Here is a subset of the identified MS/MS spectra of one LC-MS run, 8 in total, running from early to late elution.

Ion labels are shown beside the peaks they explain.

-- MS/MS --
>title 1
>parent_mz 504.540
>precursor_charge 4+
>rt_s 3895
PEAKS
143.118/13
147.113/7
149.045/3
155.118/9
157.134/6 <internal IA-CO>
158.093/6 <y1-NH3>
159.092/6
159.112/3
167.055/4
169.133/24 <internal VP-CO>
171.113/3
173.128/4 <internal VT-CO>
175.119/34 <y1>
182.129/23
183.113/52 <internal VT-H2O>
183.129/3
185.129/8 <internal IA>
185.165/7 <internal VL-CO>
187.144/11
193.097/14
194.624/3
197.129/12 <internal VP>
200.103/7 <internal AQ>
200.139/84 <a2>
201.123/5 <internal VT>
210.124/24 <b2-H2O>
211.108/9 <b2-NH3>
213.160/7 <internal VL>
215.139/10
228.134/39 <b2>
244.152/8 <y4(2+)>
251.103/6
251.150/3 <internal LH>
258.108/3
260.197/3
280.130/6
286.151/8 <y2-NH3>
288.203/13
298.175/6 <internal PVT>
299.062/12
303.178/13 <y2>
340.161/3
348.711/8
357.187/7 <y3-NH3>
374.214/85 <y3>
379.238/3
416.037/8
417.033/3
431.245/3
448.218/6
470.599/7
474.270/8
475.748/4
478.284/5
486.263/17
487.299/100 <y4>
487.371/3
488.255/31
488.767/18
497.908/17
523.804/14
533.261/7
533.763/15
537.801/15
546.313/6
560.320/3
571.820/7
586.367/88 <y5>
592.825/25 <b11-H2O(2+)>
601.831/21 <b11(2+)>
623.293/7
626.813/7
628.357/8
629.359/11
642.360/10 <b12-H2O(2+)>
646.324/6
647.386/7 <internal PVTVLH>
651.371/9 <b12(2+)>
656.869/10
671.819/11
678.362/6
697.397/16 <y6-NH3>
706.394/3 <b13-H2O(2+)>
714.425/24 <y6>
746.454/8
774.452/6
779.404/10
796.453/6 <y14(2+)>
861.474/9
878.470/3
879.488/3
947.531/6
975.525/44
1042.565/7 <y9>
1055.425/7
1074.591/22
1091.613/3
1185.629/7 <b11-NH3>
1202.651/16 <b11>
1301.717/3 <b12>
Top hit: QVPVTVLHVDNVQVIAQR (99%)
Chemical formula: C89H151N27O26
Share of listed intensity explained: 59%
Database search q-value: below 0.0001
Source protein: Large ribosomal subunit protein uL3 (rplC, A1B027)

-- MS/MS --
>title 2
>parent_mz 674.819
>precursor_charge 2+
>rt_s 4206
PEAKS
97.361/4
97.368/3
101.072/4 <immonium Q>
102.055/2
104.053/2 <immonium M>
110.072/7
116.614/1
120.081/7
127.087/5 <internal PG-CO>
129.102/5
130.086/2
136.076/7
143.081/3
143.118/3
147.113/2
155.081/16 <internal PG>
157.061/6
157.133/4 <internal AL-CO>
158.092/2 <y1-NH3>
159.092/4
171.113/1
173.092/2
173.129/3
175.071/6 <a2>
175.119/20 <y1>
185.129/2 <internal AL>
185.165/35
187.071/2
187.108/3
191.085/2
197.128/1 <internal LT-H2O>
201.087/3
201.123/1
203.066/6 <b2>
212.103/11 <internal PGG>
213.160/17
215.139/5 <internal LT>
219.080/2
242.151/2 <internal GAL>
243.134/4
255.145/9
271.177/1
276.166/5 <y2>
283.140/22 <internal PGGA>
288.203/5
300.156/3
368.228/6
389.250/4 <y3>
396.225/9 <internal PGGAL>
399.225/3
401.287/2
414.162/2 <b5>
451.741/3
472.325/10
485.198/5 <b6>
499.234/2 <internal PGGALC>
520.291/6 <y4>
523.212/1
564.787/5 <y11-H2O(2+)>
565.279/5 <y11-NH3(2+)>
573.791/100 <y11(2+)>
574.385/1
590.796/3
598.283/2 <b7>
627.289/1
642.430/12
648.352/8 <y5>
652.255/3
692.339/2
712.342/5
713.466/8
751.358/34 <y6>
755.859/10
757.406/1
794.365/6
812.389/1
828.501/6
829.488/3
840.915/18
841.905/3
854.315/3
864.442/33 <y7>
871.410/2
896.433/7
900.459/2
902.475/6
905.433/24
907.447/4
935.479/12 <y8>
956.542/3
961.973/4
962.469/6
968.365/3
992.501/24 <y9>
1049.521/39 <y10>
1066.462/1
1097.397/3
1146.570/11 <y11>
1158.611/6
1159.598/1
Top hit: SDPGGALCQMLTR (90%)
Source protein: UspA domain protein (Pden_1849, A1B352)

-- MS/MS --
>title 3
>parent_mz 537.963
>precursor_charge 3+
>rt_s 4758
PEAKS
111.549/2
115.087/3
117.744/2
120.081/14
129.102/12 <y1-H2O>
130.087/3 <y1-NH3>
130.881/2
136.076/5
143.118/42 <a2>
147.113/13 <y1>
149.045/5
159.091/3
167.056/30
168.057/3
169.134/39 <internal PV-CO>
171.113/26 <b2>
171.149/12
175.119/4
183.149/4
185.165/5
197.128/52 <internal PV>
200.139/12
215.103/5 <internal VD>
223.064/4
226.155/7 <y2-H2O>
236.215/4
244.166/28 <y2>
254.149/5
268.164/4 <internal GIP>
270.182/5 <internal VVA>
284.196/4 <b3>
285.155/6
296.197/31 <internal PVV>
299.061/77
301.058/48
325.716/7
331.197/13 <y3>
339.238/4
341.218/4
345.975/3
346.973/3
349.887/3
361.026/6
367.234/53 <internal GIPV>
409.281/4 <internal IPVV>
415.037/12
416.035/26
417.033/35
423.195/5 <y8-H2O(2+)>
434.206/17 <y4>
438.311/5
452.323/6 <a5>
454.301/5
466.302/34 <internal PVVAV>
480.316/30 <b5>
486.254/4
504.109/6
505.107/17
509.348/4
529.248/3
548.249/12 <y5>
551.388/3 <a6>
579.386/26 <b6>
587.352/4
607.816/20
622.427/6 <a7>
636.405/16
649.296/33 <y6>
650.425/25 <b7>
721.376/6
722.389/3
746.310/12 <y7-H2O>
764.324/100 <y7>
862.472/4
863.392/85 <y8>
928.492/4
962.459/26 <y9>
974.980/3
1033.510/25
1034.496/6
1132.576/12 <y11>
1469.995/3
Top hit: LGIPVVAVVDTNCSPK (90%)
Source protein: Small ribosomal subunit protein uS2 (rpsB, A1B8E9)

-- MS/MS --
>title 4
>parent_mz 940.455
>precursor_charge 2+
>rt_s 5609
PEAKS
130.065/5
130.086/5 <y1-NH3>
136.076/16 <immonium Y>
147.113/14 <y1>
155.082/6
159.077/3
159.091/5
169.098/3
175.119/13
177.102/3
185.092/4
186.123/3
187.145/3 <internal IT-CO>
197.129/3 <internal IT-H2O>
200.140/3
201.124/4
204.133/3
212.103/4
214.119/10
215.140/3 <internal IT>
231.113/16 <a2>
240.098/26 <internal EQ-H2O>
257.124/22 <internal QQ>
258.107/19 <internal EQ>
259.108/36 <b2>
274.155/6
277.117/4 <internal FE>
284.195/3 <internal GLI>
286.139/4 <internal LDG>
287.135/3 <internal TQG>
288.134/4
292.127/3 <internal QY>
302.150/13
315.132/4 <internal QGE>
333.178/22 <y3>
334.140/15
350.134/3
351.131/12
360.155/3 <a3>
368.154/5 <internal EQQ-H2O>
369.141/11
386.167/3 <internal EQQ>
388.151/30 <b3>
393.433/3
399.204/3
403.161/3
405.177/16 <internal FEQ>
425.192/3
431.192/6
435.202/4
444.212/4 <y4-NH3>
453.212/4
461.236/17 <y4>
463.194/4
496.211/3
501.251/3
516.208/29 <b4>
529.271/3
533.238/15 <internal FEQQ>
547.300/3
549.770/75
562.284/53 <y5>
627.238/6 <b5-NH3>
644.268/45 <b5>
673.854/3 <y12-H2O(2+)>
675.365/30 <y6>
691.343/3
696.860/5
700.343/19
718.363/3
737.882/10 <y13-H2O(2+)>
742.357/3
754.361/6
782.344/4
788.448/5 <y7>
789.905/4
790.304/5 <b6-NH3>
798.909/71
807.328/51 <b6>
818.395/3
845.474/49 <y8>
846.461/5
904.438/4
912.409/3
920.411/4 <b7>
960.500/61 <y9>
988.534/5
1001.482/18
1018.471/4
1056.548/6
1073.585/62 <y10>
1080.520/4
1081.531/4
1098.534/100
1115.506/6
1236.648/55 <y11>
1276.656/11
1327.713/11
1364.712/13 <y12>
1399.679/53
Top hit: (-17.03)-QFEQQYLDGLITQGEK (99%)
Chemical formula: C84H126N20O29
Share of listed intensity explained: 56%
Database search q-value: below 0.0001
Source protein: DNA-directed RNA polymerase subunit beta' (rpoC, A1B017)

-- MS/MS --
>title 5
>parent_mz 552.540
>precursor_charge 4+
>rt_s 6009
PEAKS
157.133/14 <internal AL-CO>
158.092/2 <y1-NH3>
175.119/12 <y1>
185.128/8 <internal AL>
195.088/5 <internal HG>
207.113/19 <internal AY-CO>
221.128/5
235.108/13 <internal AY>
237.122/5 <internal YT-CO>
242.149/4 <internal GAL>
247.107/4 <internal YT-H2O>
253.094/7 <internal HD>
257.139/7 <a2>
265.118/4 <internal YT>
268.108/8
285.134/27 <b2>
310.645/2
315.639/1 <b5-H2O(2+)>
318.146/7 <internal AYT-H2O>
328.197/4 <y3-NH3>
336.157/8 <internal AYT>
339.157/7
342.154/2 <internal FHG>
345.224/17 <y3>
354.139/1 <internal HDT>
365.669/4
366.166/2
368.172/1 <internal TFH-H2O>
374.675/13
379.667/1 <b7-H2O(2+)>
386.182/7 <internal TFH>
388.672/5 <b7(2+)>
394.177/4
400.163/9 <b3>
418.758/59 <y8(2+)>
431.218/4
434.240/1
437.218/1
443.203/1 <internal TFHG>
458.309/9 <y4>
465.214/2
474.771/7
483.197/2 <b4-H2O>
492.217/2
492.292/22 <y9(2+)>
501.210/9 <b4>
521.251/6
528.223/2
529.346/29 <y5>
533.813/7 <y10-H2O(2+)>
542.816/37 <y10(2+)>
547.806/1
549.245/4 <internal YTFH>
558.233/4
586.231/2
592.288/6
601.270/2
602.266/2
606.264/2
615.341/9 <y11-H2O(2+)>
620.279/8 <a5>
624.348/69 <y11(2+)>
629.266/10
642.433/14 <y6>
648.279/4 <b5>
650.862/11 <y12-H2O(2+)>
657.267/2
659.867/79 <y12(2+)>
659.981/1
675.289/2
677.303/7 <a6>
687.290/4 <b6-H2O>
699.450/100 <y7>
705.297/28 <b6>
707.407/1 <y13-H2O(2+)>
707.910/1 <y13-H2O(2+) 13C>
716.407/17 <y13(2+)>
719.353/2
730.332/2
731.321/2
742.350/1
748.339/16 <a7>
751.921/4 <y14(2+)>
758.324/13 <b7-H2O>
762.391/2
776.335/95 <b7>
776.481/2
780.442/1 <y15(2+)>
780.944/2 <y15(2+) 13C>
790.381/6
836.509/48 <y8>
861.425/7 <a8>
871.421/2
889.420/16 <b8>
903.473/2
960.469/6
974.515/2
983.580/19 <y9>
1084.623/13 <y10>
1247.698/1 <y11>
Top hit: FHDTFGALAYTFHGIAIGLR (99%)
Chemical formula: C105H151N27O26
Share of listed intensity explained: 88%
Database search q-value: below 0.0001
Source protein: O-acetylhomoserine sulfhydrolase (Pden_1933, A1B3D2)

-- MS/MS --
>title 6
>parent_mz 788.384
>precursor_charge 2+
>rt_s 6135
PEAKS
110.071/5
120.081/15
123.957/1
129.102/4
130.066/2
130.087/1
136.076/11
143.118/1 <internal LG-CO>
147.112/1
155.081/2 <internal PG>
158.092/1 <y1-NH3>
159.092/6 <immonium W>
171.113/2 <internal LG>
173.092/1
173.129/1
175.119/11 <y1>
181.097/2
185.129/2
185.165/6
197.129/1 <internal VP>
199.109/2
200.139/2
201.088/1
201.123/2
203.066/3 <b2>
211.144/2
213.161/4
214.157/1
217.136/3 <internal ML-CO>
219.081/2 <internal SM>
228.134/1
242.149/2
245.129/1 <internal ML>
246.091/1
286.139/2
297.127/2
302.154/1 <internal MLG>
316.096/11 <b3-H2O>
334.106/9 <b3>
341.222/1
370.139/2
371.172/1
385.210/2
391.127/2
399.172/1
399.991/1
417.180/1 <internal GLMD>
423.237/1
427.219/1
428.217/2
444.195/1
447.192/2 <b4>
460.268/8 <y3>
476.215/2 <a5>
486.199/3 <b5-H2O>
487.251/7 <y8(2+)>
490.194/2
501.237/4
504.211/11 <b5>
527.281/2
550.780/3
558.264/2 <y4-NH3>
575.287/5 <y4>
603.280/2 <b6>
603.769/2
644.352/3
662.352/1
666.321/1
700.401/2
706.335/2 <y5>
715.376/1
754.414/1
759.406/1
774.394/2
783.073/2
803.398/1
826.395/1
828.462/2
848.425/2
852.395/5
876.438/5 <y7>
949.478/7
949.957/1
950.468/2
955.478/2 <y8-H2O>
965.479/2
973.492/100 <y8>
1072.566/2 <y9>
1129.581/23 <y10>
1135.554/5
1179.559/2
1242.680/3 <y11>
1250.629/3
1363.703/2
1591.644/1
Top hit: DSMLGVPGLMDVWR (99%)
Chemical formula: C69H110N18O20S2
Share of listed intensity explained: 60%
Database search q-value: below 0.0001
Source protein: Circularly permuted ATP-grasp type 2 domain-containing protein (Pden_0823, A1B091)

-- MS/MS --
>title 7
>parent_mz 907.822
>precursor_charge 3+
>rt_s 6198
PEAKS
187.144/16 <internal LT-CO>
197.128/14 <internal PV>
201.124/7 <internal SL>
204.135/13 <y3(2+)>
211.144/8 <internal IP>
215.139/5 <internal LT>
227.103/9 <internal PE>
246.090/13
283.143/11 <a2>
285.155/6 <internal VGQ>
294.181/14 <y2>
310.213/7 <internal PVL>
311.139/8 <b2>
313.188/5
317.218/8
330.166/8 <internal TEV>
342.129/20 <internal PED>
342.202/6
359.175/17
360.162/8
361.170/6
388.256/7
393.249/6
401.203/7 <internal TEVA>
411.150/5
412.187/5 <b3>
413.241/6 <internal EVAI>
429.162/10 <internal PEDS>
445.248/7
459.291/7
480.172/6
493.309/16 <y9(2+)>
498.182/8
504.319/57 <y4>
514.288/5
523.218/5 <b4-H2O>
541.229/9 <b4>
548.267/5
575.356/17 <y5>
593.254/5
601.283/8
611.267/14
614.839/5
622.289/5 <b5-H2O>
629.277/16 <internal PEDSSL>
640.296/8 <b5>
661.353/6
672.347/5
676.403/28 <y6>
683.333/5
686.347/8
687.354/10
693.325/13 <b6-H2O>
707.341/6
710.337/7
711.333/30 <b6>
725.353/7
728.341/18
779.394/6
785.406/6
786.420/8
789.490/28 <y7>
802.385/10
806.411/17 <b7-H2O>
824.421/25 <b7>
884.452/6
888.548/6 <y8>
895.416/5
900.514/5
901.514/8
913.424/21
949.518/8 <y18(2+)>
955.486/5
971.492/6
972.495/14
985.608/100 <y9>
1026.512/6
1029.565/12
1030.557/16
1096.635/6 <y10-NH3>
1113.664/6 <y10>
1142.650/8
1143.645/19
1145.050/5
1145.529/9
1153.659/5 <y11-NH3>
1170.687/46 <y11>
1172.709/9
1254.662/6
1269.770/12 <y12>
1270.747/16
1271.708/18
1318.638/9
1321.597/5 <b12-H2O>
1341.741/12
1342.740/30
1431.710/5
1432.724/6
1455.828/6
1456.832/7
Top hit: YFTEVAIPEDSSLVGQPVLTAPIFK (90%)
Chemical formula: C128H197N27O38
Share of listed intensity explained: 55%
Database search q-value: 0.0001
Source protein: TrkA-C domain protein (Pden_4508, A1BAM8)
Probably mixed in: MNLIAQLEAEQIAALGK, 2+, precursor 907.00. Ions: 246.090 (b2) | 317.218 (y3) | 359.175 (b3) | 388.256 (y4) | 459.291 (y5) | 900.514 (y9) | 1029.565 (y10) | 1142.650 (y11) | 1341.741 (y13)

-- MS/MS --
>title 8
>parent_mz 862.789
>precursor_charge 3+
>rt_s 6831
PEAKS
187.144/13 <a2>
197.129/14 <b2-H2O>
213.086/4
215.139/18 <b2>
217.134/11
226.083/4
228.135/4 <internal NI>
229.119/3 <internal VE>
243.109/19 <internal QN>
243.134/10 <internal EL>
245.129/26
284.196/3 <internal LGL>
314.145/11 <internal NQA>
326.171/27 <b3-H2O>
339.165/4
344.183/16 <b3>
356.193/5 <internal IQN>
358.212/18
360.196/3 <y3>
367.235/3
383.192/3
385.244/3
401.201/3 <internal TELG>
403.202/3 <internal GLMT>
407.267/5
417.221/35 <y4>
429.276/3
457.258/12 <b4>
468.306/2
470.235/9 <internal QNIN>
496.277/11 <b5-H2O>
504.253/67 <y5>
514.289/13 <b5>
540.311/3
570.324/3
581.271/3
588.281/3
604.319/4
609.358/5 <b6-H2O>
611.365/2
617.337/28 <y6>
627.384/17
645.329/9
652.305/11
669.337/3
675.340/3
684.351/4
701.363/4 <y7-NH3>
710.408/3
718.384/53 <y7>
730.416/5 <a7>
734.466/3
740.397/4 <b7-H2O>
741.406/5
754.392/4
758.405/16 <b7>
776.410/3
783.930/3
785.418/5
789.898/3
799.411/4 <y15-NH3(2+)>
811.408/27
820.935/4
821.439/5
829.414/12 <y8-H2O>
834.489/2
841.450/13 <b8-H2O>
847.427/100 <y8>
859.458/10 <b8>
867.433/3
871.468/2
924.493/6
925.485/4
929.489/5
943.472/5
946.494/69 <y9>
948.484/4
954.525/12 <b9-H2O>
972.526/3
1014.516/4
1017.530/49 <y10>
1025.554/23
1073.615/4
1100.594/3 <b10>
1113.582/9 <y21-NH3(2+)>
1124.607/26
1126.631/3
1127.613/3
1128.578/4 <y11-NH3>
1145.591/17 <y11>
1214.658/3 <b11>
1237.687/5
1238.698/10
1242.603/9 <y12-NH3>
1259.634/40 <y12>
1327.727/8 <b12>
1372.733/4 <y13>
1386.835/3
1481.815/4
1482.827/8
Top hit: LTELGLMTIQNINQAVETLSGGQR (99%)
Chemical formula: C109H188N32O38S
Share of listed intensity explained: 69%
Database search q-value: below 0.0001
Source protein: Ribose ABC transporter ATP-binding protein / fructose ABC transporter ATP-binding protein / mannose ABC transporter ATP-binding protein (Pden_0503, A1AZC1)

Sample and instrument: The sample is from Paracoccus denitrificans SD1. Sample details: material: cells. For digestion, trypsin was used. Acquisition details: instrument Orbitrap Exploris 480, fragmentation HCD.